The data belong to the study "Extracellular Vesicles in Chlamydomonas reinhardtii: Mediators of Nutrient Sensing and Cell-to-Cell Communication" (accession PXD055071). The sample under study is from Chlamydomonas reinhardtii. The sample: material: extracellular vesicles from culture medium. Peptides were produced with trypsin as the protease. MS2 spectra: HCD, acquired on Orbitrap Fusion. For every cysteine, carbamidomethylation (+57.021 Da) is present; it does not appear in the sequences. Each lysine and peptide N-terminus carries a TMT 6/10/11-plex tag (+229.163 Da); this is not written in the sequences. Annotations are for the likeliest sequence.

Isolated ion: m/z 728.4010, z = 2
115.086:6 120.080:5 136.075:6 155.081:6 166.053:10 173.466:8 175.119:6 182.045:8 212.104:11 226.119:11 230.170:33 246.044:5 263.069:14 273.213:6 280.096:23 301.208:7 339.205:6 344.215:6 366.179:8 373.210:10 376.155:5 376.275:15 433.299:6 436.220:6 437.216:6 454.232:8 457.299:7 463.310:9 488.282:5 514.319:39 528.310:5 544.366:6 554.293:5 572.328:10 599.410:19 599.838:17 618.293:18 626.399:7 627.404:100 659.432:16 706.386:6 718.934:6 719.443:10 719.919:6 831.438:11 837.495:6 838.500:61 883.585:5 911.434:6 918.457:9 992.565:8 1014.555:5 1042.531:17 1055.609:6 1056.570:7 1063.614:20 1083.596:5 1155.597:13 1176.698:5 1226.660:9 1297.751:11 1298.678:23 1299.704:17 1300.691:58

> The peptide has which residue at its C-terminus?
Residue: methionine (M).

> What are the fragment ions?
ion	m/z
y1	166.053
int PGA	226.119
intact tag	230.170
y2-NH3	263.069
y2	280.096
int PGAL	339.205
b1	344.215
int PNPG	366.179
y3-NH3	376.155
int PNPGA	437.216
b2	457.299
b3	514.319
y6-CH4SO	554.293
a4	599.410
y6	618.293
b4	627.404
b6	838.500
b8	992.565
b9	1063.614
b10	1176.698

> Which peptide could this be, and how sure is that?
1. NLGIPNPGALNM[Oxidation] [0.90]

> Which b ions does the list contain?
b1, b2, b3, b4, b6, b8, b9 and b10.

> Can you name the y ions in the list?
y1, y2 and y6.

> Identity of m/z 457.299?
At m/z 457.299 the ion is b2, which denotes the first 2 residues (NL), charge 1+.